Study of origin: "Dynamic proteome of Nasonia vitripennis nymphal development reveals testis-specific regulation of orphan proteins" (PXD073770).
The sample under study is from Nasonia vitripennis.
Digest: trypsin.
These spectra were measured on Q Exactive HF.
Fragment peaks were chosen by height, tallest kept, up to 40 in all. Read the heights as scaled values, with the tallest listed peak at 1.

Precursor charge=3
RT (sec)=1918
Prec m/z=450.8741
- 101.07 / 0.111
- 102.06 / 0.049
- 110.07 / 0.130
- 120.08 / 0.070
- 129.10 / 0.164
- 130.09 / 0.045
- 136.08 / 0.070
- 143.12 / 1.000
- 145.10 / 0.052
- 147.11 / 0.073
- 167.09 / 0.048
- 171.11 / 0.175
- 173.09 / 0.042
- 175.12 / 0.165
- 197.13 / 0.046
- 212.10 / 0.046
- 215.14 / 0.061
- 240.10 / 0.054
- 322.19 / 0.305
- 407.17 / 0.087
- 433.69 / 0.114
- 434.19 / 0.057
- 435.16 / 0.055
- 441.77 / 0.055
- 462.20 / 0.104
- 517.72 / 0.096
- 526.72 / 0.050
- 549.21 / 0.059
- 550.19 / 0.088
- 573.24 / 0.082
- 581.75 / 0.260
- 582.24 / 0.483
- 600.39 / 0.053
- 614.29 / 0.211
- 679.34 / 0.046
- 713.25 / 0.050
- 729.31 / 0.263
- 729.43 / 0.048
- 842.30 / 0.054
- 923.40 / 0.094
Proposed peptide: GLQEGHDYEFR
Confidence: very strong, 99%
PTMs: none
Formula: C59H83N17O20
Monoisotopic mass: 1349.6000 Da
Residues the ladder does not order: G1-L2, H6-D7, Y8-E9
Fragment assignments:
mz,ion
101.07,imm Q
102.06,imm E
110.07,imm H
120.08,imm F
136.08,imm Y
143.12,a2
171.11,b2
175.12,y1
322.19,y2
433.69,y6^2
462.20,y7^2
517.72,y8-H2O^2
526.72,y8^2
581.75,y9-H2O^2
582.24,y9-NH3^2
614.29,y4
923.40,y7